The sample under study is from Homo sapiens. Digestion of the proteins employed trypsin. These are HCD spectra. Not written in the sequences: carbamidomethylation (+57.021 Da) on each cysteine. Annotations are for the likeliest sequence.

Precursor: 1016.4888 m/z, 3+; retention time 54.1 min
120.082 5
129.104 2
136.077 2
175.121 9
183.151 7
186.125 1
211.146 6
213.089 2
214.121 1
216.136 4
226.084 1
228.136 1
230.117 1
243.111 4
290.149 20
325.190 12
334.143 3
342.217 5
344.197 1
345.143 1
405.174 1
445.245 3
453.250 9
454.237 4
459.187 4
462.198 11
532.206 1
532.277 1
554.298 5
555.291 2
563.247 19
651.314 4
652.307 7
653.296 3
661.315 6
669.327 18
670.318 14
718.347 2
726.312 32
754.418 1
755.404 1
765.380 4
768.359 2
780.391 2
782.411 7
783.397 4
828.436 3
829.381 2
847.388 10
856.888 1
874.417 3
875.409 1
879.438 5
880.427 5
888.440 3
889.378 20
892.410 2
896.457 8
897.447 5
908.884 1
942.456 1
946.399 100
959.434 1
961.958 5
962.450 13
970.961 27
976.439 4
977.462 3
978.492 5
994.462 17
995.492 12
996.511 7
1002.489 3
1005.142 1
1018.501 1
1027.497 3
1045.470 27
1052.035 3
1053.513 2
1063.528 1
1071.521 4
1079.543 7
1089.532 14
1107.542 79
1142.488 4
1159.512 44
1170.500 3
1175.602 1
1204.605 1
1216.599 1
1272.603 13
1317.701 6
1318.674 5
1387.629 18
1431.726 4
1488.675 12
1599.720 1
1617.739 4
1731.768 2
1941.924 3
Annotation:
175.121	y1 +R
290.149	y2 +D
405.174	y3 +D
462.198	y4 +G
563.247	y5 +T
726.312	y6 +Y
889.378	y7 +Y
946.399	y8 +G
1045.470	y9 +V
1159.512	y10 +N
1272.603	y11 +I
1387.629	y12 +D
1488.675	y13 +T
970.961	y17^2+
1027.497	y18^2+ +I
216.136	b2 +SK
344.197	b3 +Q
445.245	b4 +T
532.277	b5 +S
661.315	b6 +E
718.347	b7 +G
847.388	b8 +E
994.462	b9 +F
1107.542	b10 +I
1204.605	b11 +P
1431.726	b13 +LN
780.391	b14^2+ +Q
888.440	b16^2+ +TD
1142.488	y10-NH3
1599.720	y14-NH3
856.888	y15-H2O^2+
961.958	y17-H2O^2+
962.450	y17-NH3^2+
1018.501	y18-H2O^2+
214.121	b4-H2O^2+
829.381	b8-H2O
976.439	b9-H2O
1089.532	b10-H2O
879.438	b16-H2O^2+
1079.543	a10
183.151	int(IP-CO)
211.146	int(IP)
228.136	int(LN)
230.117	int(QT)
243.111	int(NQ)
325.190	int(PLN)
334.143	int(GEF)
345.143	int(QTD)
453.250	int(PLNQ)
459.187	int(NQTD)
554.298	int(PLNQT)
669.327	int(PLNQTD)
120.082	imm. F
136.077	imm. Y
Match: SKQTSEGEFIPLNQTDINVGYYTGDDR, confident, 99%
Error: +9.5 ppm; Share of listed intensity explained: 80%; Source protein: G protein-activated inward rectifier potassium channel 2 (KCNJ6, P48051); Taxon: Homo sapiens; Observed mass: 3046.445 Da; Order not fixed by the main ion series: S1-K2, L12-N13